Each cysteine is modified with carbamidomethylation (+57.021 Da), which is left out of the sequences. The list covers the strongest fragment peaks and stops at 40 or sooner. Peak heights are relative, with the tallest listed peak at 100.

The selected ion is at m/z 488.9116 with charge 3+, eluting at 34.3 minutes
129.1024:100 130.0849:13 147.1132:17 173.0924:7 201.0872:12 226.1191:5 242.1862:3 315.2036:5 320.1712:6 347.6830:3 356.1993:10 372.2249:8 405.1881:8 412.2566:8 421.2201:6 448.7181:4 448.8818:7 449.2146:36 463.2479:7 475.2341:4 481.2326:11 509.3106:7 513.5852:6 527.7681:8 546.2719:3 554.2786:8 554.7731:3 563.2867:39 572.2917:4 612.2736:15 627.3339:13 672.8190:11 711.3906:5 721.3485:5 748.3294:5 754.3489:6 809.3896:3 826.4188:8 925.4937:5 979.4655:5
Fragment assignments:
mz,ion
129.10,y1-H2O
130.08,y1-NH3
147.11,y1
242.19,b2
320.17,b6-NH3++
356.20,y6-H3PO4++
372.22,y3
405.19,y6++
463.25,y8-H3PO4++
527.77,y9-H3PO4++
563.29,y10-H3PO4++
612.27,y10++
627.33,y11-H3PO4++
711.39,y6-H3PO4
826.42,y7-H3PO4
925.49,y8-H3PO4
Peptide call: LKAEVDNRS(+79.97)PQK
Assignment confidence: firm
Alternatives: none
Modifications: phosphorylation on S9
Elemental formula: C58H102N19O23P
Precursor error: -0.3 ppm
Cleavages seen: 4 of 11
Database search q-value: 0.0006
Source protein: ORC ubiquitin ligase 1 (OBI1, Q5W0B1)
Location: 202-213
Taxon: Homo sapiens
Precursor neutral mass: 1463.713 Da

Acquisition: The sample comes from Homo sapiens. The study asks how bone marrow adipocytes change the signalling of acute lymphoblastic leukaemia cells. Nalm-6 cells were co-cultured with 3T3-L1 adipocytes or pre-adipocytes for 24 or 72 h, then profiled by label-free phosphoproteomics. There were two biological replicates per condition, each injected twice. Sample details: strain: Nalm-6; material: leukaemia cells isolated from co-culture; health: acute lymphoblastic leukaemia; medium: RPMI 1640 with 10% FBS; extract: phosphopeptides (TiO2 enrichment). The proteins had been digested by trypsin. The instrument in this experiment was Q Exactive.